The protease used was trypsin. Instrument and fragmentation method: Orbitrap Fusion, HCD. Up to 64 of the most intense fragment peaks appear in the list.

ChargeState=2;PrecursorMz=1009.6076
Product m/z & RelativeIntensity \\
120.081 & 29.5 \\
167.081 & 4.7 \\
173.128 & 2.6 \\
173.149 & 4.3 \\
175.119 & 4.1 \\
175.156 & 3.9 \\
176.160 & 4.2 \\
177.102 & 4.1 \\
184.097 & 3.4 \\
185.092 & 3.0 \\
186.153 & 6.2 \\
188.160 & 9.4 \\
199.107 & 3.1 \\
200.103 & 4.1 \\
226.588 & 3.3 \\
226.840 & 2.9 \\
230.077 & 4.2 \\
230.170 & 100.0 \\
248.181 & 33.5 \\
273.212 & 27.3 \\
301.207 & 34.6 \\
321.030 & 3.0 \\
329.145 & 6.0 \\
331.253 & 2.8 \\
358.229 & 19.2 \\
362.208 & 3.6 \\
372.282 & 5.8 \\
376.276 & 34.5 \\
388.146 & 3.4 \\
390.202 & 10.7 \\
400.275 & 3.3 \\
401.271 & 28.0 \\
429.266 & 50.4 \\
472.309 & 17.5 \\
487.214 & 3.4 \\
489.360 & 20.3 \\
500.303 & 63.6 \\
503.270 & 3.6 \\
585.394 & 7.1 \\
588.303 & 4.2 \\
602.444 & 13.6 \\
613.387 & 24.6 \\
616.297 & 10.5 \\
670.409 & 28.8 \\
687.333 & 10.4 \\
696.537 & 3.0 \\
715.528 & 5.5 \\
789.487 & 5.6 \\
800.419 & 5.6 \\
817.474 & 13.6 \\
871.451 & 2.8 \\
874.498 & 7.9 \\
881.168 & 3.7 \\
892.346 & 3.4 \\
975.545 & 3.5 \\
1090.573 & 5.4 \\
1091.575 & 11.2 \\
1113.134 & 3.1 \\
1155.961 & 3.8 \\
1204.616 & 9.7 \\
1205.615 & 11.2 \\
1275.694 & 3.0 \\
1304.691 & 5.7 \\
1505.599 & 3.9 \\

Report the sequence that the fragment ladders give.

The precursor at m/z 1009.6076, charge 2+, has a neutral mass of 2017.201 Da.

The y series is read from the C-terminus and starts from water plus a proton (19.018):
y1 376.276: +357.258 = K(+229.16)
y2 489.360: +113.084 = L/I
y3 602.444: +113.084 = L/I
y4 715.528: +113.084 = L/I
MH+ minus the last y ion: 1302.68 = a stretch of undetermined residues

b series, read from the N-terminus, beginning at a proton (1.007):
b1 301.207: +300.200 = A with the terminal +229.16
b2 358.229: +57.022 = G
b3 429.266: +71.037 = A
b4 500.303: +71.037 = A
b5 613.387: +113.084 = L/I
b6 670.409: +57.022 = G
b7 817.474: +147.065 = F
b8 874.498: +57.024 = G
b9 975.545: +101.047 = T
b10 1090.573: +115.028 = D
b11 1204.616: +114.043 = N

From b 1204.616, y 715.528 and the neutral mass: 99.07 = V

Assigned peptide [+229.1629]-AGAALGFGTDNVILIK[+229.1629], theoretical mass 2017.198 Da. The ladders do not distinguish L from I.

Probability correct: 0.99
Matched peaks: y1 at 376.28; y2 at 489.36; y3 at 602.44; y4 at 715.53; b1 at 301.21; b2 at 358.23; b3 at 429.27; b4 at 500.30; b5 at 613.39; b6 at 670.41; b7 at 817.47; b8 at 874.50; b9 at 975.55; b10 at 1090.57; b11 at 1204.62; a1 at 273.21; a3 at 401.27; a4 at 472.31; a5 at 585.39; a7 at 789.49; int GAA at 200.10; int DN at 230.08; int DNV at 329.15; int GTDN at 388.15; imm(F) at 120.08; intact tag at 230.17; b11 M+1 at 1205.62